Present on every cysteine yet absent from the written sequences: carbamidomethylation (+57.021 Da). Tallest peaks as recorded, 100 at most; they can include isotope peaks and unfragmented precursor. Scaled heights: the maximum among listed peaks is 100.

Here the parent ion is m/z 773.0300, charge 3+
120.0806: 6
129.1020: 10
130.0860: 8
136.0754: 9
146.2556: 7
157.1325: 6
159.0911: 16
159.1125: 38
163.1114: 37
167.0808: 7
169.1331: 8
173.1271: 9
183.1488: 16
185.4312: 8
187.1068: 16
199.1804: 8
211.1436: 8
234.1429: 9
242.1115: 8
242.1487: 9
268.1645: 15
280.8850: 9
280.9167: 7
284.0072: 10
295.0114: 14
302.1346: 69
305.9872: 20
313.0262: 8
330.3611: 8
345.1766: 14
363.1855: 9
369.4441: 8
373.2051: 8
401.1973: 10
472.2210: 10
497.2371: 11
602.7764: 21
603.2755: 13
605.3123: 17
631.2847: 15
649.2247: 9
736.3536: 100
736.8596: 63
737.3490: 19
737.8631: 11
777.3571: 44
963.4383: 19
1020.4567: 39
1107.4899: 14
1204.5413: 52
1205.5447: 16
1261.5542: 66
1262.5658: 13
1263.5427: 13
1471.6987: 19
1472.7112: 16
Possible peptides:
1. SVDVWAGMPLGPSGWGDLEESK, near certain, 99%
Calculated monoisotopic mass: 2316.0732 Da; Error: -2.2 ppm; Explained intensity: 74%; Cleavages seen: 13 of 21; Species: Homo sapiens; Precursor neutral mass: 2316.068 Da; Order taken from the database: S1-V2, W5-M8, P9-L10, G16-D17, L18-E19, S21-K22
Explained peaks: 129.10: y1-H2O | 130.09: y1-NH3 | 159.09: immonium W | 159.11: a2 | 183.15: PL-CO internal | 187.11: b2 | 211.14: PL internal | 234.14: y2 | 242.11: GPS internal | 268.16: PLG internal | 302.13: b3 | 345.18: y3-H2O | 363.19: y3 | 373.21: a4 | 401.20: b4 | 602.78: y11++ | 603.28: y11++ M+1 | 605.31: y5 | 631.28: y12++ | 736.35: y14++ | 736.86: y14++ M+1 | 777.36: y7 | 963.44: y8 | 1020.46: y9 | 1107.49: y10 | 1204.54: y11 | 1205.54: y11 M+1 | 1261.55: y12 | 1262.57: y12 M+1 | 1471.70: y14 | 1472.71: y14 M+1

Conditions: The sample was sourced from Homo sapiens. Tandem mass spectra were obtained by HCD.